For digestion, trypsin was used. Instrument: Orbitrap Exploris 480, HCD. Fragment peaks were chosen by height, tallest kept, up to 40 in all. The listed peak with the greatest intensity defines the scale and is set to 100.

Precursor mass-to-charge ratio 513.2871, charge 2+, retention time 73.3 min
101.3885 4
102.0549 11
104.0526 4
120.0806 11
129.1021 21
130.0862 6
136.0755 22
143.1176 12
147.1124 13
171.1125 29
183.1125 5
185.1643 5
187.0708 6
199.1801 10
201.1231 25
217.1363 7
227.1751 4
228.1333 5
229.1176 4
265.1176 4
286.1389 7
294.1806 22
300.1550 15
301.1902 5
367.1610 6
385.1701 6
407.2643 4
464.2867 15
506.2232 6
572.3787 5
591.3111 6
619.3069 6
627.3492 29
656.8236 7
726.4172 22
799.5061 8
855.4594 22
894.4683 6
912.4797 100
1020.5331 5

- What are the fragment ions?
  147.11 -> y1 +K, 294.18 -> y2 +F, 407.26 -> y3 +I, 464.29 -> y4 +G, 627.35 -> y5 +Y, 726.42 -> y6 +V, 855.46 -> y7 +E, 912.48 -> y8 +G, 171.11 -> b2 +IG, 300.16 -> b3 +E, 619.31 -> b6 +VYG, 129.10 -> y1-H2O, 130.09 -> y1-NH3, 894.47 -> y8-H2O, 143.12 -> a2, 591.31 -> a6, 187.07 -> GE internal, 201.12 -> EV-CO internal, 229.12 -> EV internal, 286.14 -> GEV internal, 102.05 -> immonium E, 120.08 -> immonium F, 136.08 -> immonium Y

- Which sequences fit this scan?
  IGEVYGIFK
Probability: 0.99

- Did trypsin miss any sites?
  None were missed.

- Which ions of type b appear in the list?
  b2, b3 and b6.

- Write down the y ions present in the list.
  y1, y2, y3, y4, y5, y6, y7 and y8.